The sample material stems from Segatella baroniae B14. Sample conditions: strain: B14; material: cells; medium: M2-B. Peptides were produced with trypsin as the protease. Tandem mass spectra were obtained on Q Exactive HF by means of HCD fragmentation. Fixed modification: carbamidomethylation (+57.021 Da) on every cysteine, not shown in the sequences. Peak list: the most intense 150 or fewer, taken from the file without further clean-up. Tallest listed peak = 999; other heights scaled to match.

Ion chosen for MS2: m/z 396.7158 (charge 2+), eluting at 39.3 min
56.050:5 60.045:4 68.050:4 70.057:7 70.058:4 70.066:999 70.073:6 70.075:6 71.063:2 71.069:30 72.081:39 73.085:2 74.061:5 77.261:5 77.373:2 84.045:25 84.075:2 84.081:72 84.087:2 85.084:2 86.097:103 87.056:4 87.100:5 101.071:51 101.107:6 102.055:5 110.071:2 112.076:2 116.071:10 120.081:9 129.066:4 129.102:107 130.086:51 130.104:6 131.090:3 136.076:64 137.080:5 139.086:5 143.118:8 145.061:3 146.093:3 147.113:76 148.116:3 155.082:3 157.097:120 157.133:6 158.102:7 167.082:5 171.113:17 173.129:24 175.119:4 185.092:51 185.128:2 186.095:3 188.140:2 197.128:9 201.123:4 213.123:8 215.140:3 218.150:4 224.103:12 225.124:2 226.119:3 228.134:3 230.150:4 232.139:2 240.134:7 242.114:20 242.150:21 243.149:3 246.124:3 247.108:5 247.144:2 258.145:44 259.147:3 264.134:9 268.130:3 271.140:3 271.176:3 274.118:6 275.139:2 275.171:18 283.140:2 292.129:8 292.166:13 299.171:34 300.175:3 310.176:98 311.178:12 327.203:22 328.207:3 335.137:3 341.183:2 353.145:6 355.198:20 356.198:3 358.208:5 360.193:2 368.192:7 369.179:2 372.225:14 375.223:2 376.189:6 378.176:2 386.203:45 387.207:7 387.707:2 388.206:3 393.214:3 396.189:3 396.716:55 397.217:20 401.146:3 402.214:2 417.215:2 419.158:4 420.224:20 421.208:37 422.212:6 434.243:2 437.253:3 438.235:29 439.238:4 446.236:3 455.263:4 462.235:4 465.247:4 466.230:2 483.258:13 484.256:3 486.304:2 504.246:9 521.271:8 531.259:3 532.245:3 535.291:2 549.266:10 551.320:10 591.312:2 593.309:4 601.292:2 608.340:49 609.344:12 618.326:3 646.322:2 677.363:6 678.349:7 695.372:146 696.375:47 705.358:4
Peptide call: PSGLQYK
Conf.: 99%
Alternatives: none
Mods: none
Molecular formula: C36H57N9O11
Mass error: -0.9 ppm
Backbone bonds with an ion: 6 of 6
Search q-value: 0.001
From protein: Peptidyl-prolyl cis-trans isomerase (PBR_0550, D8DZT5)
Protein positions: 180-186
Species: Segatella baroniae
Cleavage: one end was not made by the enzyme
Order taken from the database: none
Ions assigned: 60.045 -> S immonium | 70.066 -> P immonium | 84.045 -> Q-17 immonium | 84.081 -> K-17 immonium | 85.084 -> K-17 immonium isotope | 86.097 -> L/I immonium | 87.100 -> L/I immonium isotope | 101.071 -> Q immonium | 101.107 -> K immonium | 129.102 -> y1-18 | 130.086 -> y1-17 | 130.104 -> y1-18 isotope | 131.090 -> y1-17 isotope | 136.076 -> Y immonium | 137.080 -> Y immonium isotope | 143.118 -> int(GL-28) | 145.061 -> int(SG) | 147.113 -> y1 | 148.116 -> y1 isotope | 157.097 -> a2 | 158.102 -> a2 isotope | 167.082 -> b2-18 | 171.113 -> int(GL) | 185.092 -> b2 | 186.095 -> b2 isotope | 224.103 -> b3-18 | 240.134 -> int(SGL-18) | 242.114 -> b3 | 242.150 -> int(LQ) | 258.145 -> int(SGL) | 259.147 -> int(SGL) isotope | 264.134 -> int(QY-28) | 292.129 -> int(QY) | 292.166 -> y2-18 | 299.171 -> int(GLQ) | 300.175 -> int(GLQ) isotope | 310.176 -> y2 | 311.178 -> y2 isotope | 327.203 -> a4 | 328.207 -> a4 isotope | 355.198 -> b4 | 356.198 -> b4 isotope | 386.203 -> int(SGLQ) | 387.207 -> int(SGLQ) isotope | 388.206 -> p-17^2+ | 396.716 -> p^2+ | 397.217 -> p^2+ isotope | 420.224 -> y3-18 | 421.208 -> y3-17 | 422.212 -> y3-17 isotope | 438.235 -> y3 | 439.238 -> y3 isotope | 455.263 -> a5 | 462.235 -> int(GLQY) | 465.247 -> b5-18 | 466.230 -> b5-17 | 483.258 -> b5 | 484.256 -> b5 isotope | 551.320 -> y4 | 591.312 -> y5-17 | 608.340 -> y5 | 609.344 -> y5 isotope | 618.326 -> a6 | 646.322 -> b6 | 677.363 -> y6-18 | 678.349 -> y6-17 | 695.372 -> y6 | 696.375 -> y6 isotope